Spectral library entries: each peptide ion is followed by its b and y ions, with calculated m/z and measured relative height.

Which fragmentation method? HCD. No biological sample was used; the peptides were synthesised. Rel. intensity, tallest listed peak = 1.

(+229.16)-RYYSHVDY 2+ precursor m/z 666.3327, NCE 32
#1 picco 182.081: 0.050 y1
#2 picco 297.108: 0.040 y2
#3 picco 386.271: 0.020 b1
#4 picco 400.219: 0.030 b4^2
#5 picco 468.748: 0.710 b5^2
#6 picco 518.282: 0.260 b6^2
#7 picco 533.235: 0.030 y4
#8 picco 575.796: 1.000 b7^2
#9 picco 712.398: 0.030 b3
#10 picco 799.430: 0.090 b4
#11 picco 936.489: 0.170 b5

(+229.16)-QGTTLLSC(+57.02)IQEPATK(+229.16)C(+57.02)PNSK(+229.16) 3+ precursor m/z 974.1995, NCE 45
#1 picco 358.229: 0.520 b1
#2 picco 376.276: 0.500 y1
#3 picco 415.250: 0.270 b2
#4 picco 463.308: 0.220 y2
#5 picco 516.298: 0.360 b3
#6 picco 577.351: 0.090 y3
#7 picco 617.346: 0.910 b4
#8 picco 646.873: 0.050 y7^2
#9 picco 674.403: 0.640 y4
#10 picco 730.430: 1.000 b5
#11 picco 834.434: 0.210 y5
#12 picco 843.514: 0.420 b6
#13 picco 930.546: 0.260 b7
#14 picco 1090.576: 0.160 b8
#15 picco 1191.692: 0.050 y6
#16 picco 1203.661: 0.050 b9
#17 picco 1331.719: 0.050 b10
#18 picco 1460.830: 0.070 y9

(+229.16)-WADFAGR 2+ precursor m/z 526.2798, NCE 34
#1 picco 175.119: 0.330 y1
#2 picco 232.140: 0.040 y2
#3 picco 303.178: 0.040 y3
#4 picco 416.250: 0.140 b1
#5 picco 450.246: 1.000 y4
#6 picco 487.287: 0.080 b2
#7 picco 565.273: 0.060 y5
#8 picco 602.314: 0.760 b3
#9 picco 636.310: 0.120 y6
#10 picco 749.382: 0.150 b4
#11 picco 820.419: 0.100 b5
#12 picco 877.441: 0.090 b6

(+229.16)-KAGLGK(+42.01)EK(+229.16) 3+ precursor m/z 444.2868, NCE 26
#1 picco 300.208: 0.020 b4^2
#2 picco 328.718: 0.020 b5^2
#3 picco 338.216: 0.190 y3^2
#4 picco 366.726: 0.110 y4^2
#5 picco 376.276: 0.700 y1
#6 picco 413.771: 0.160 b6^2
#7 picco 429.302: 0.080 b2
#8 picco 478.292: 0.030 b7^2
#9 picco 486.324: 0.370 b3
#10 picco 505.318: 1.000 y2
#11 picco 599.408: 0.350 b4
#12 picco 656.429: 0.130 b5
#13 picco 675.424: 0.120 y3
#14 picco 732.445: 0.220 y4

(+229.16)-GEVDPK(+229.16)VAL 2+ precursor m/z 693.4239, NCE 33
#1 picco 287.192: 0.030 b1
#2 picco 416.234: 0.110 b2
#3 picco 515.303: 0.050 b3
#4 picco 542.824: 0.130 b6^2
#5 picco 592.358: 0.260 b7^2
#6 picco 627.877: 0.250 b8^2
#7 picco 630.330: 1.000 b4
#8 picco 659.465: 0.010 y4
#9 picco 756.518: 0.650 y5
#10 picco 871.545: 0.030 y6
#11 picco 970.613: 0.020 y7

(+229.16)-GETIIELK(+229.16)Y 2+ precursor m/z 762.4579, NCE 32
#1 picco 287.192: 0.080 b1
#2 picco 416.234: 0.270 b2
#3 picco 517.282: 0.280 b3
#4 picco 539.339: 0.270 y2
#5 picco 630.366: 0.450 b4
#6 picco 652.423: 0.420 y3
#7 picco 671.921: 1.000 b8^2
#8 picco 743.450: 0.420 b5
#9 picco 781.466: 0.450 y4
#10 picco 872.493: 0.640 b6
#11 picco 894.550: 0.410 y5
#12 picco 985.577: 0.370 b7
#13 picco 1007.634: 0.190 y6
#14 picco 1108.682: 0.250 y7
#15 picco 1237.724: 0.080 y8

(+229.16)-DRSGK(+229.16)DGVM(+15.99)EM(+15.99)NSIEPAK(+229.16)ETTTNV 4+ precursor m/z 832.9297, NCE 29
#1 picco 118.086: 0.010 y1
#2 picco 232.129: 0.120 y2
#3 picco 333.177: 0.050 y3
#4 picco 345.197: 0.030 b1
#5 picco 373.217: 0.190 b6^3
#6 picco 434.225: 0.020 y4
#7 picco 517.273: 0.030 b10^3
#8 picco 559.322: 0.370 b6^2
#9 picco 566.285: 0.020 b11^3
#10 picco 595.335: 0.210 y9^2
#11 picco 604.299: 0.080 b12^3
#12 picco 633.310: 0.300 b13^3
#13 picco 659.856: 0.020 y10^2
#14 picco 671.004: 0.300 b14^3
#15 picco 710.885: 0.020 b9^2
#16 picco 714.019: 1.000 b15^3
#17 picco 770.049: 0.030 b17^3
#18 picco 775.406: 0.080 b10^2
#19 picco 816.936: 0.080 y13^2
#20 picco 848.924: 0.020 b11^2
#21 picco 889.135: 0.070 b18^3
#22 picco 905.945: 0.030 b12^2
#23 picco 932.149: 0.050 b19^3
#24 picco 949.461: 0.080 b13^2
#25 picco 965.831: 0.050 b20^3
#26 picco 999.514: 0.060 b21^3
#27 picco 1021.573: 0.050 y7
#28 picco 1033.197: 0.060 b22^3
#29 picco 1070.524: 0.150 b15^2
#30 picco 1092.610: 0.030 y8
#31 picco 1117.637: 0.030 b6
#32 picco 1189.663: 0.350 y9
#33 picco 1318.705: 0.090 y10

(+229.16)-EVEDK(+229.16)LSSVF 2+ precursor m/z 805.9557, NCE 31
#1 picco 166.086: 0.040 y1
#2 picco 359.213: 0.250 b1
#3 picco 458.281: 0.150 b2
#4 picco 530.308: 0.160 b5^2
#5 picco 586.850: 0.270 b6^2
#6 picco 587.324: 0.240 b3
#7 picco 630.366: 0.390 b7^2
#8 picco 673.882: 0.780 b8^2
#9 picco 702.351: 0.610 b4
#10 picco 723.416: 1.000 b9^2
#11 picco 909.561: 0.480 y6
#12 picco 1024.588: 0.120 y7
#13 picco 1153.630: 0.150 y8
#14 picco 1172.693: 0.030 b6
#15 picco 1252.699: 0.220 y9
#16 picco 1259.725: 0.040 b7

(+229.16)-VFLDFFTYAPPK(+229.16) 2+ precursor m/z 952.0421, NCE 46
#1 picco 329.239: 0.780 b1
#2 picco 376.276: 0.670 y1
#3 picco 473.328: 0.600 y2
#4 picco 476.307: 0.490 b2
#5 picco 570.381: 0.320 y3
#6 picco 589.391: 0.160 b3
#7 picco 641.418: 0.050 y4
#8 picco 704.418: 1.000 b4
#9 picco 851.486: 0.250 b5
#10 picco 998.555: 0.090 b6
#11 picco 1099.603: 0.030 b7

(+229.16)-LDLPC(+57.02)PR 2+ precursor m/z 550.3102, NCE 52
#1 picco 175.119: 0.130 y1
#2 picco 272.172: 0.160 y2
#3 picco 343.254: 0.110 b1
#4 picco 432.202: 0.020 y3
#5 picco 458.281: 1.000 b2
#6 picco 529.255: 0.090 y4
#7 picco 571.365: 0.150 b3
#8 picco 642.339: 0.140 y5

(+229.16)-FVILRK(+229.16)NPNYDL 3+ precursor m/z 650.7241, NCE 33
#1 picco 787.467: 1.000 y11^2